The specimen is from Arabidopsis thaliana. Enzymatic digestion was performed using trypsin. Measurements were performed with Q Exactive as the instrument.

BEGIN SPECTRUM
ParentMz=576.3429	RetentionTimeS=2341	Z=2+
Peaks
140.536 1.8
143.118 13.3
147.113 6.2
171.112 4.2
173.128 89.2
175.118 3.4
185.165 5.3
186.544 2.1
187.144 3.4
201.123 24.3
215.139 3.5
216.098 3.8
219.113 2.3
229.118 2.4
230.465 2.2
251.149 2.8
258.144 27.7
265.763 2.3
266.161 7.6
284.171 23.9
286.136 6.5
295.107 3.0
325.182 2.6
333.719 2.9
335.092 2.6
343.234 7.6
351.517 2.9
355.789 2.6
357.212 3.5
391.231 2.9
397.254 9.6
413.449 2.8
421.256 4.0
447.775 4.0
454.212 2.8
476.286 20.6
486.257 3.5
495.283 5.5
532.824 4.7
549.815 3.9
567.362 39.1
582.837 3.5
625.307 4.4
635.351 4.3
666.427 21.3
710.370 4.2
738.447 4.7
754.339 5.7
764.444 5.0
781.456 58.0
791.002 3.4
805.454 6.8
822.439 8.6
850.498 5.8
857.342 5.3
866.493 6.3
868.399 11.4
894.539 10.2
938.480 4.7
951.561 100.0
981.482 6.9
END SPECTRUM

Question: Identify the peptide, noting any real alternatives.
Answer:
  SLGLDVGLLHK (almost certain)

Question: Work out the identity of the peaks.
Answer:
143.118 → int. LG-CO
147.113 → y1
171.112 → int. LG
173.128 → a2
201.123 → b2
229.118 → int. LD
251.149 → int. LH
258.144 → b3
266.161 → y2-H2O
284.171 → y2
333.719 → y6^2
391.231 → y7^2
397.254 → y3
421.256 → int. GLLH
447.775 → y8^2
476.286 → y9^2
486.257 → b5
532.824 → y10^2
567.362 → y5
666.427 → y6
781.456 → y7
850.498 → b9-H2O
894.539 → y8
951.561 → y9

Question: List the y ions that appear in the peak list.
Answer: y1, y2, y3, y5, y6, y7, y8, y9 and y10.

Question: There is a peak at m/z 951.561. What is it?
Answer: That peak, m/z 951.561, is y9: the last 9 residues (GLDVGLLHK), charge 1+.

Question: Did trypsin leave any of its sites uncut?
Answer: Zero.

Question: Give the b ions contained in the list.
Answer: b2, b3 and b5.